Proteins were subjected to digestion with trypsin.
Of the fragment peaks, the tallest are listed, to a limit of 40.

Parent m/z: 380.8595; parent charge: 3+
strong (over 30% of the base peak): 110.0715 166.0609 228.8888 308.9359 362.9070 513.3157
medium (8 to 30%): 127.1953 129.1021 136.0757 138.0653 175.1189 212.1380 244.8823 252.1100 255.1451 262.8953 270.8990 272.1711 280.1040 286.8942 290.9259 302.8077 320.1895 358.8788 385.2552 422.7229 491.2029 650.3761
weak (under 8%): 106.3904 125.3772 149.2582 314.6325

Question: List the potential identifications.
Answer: [+27.9949]-HNPNHQLPR (prob. 0.85)

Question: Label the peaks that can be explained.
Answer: y_1 175.1189 | y_2 272.1711 | y_3 385.2552 | y_4 513.3157 | y_5 650.3761 | b_1 166.0609 | b_2 280.1040 | b_4 491.2029 | b_5^2 314.6325 | y_2-17 255.1451 | y_7-17^2 422.7229 | a_1 138.0653 | a_2 252.1100 | H immonium 110.0715

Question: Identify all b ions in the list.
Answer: b1, b2, b4 and b5.

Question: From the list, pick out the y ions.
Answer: y1, y2, y3, y4 and y5.

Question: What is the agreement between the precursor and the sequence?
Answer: Referenced to the computed m/z of 380.8601, the error is -1.5 ppm.